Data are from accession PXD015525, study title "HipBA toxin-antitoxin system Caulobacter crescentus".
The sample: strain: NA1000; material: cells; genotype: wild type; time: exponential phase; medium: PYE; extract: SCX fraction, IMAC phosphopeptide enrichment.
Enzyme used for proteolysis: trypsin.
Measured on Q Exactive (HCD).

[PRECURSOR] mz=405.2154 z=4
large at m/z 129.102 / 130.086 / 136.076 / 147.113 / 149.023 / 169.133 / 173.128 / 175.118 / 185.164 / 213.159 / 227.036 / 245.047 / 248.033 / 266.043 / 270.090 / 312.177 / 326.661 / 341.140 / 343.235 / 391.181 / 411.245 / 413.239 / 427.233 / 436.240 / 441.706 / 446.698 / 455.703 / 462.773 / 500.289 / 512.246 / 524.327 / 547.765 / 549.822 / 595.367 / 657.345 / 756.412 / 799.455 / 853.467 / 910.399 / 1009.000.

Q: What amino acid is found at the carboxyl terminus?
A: Arginine, written R.

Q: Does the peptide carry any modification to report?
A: The answer is no.

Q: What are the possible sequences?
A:
1. RAAHTDEELAIVHR (99%)

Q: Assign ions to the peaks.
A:
ion	m/z
y1	175.118
y2	312.177
b6^2	326.661
b7^2	391.181
y3	411.245
b4	436.240
b8-H2O^2	446.698
b8^2	455.703
b9^2	512.246
y4	524.327
b10^2	547.765
y5	595.367
b8	910.399

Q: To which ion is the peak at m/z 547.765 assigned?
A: Ion b10^2 is the peak at m/z 547.765: the first 10 residues (RAAHTDEELA), charge 2+.

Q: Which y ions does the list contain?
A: y1, y2, y3, y4 and y5.